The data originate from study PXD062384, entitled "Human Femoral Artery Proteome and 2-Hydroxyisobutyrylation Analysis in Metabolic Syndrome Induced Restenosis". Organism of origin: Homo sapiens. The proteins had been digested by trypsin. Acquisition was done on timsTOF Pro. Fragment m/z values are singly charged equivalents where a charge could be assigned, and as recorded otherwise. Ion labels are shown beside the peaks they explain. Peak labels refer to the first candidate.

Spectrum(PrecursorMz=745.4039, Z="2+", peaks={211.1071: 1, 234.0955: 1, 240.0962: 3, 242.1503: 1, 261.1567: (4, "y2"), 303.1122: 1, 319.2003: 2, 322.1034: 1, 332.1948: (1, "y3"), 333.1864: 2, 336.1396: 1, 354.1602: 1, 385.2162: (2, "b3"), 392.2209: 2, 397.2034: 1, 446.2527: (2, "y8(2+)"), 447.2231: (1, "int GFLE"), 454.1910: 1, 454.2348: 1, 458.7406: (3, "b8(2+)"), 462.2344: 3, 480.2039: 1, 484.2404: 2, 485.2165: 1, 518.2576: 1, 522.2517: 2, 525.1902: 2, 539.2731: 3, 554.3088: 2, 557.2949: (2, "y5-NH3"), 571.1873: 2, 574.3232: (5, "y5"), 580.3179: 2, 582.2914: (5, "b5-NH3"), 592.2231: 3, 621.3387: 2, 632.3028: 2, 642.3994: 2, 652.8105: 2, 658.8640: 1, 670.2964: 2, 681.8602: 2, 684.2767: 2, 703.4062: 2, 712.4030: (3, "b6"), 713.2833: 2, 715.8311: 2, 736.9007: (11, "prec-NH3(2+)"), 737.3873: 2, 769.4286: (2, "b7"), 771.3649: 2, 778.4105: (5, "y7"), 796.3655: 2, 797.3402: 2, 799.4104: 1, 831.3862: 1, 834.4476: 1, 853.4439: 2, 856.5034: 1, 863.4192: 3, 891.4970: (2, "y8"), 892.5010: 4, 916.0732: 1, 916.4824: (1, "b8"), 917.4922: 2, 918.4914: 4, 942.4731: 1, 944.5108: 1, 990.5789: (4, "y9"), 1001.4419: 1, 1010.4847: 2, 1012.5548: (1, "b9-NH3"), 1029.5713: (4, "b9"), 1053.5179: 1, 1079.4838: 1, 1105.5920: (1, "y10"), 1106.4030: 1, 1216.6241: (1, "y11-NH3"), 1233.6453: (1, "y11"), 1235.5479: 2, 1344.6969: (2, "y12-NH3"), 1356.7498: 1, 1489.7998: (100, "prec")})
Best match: KQQDVLGFLEANK, high
Modified residues: none | Molecular formula: C66H108N18O21 | Monoisotopic mass: 1488.7936 Da | Explained intensity: 61% | Bonds covered: 10 of 12 | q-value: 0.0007 | Protein: Adapter SH3BGRL (SH3BGRL, O75368) | Taxon: Homo sapiens | Precursor neutral mass: 1488.793 Da | Residues the ladder does not order: K1-Q2, N12-K13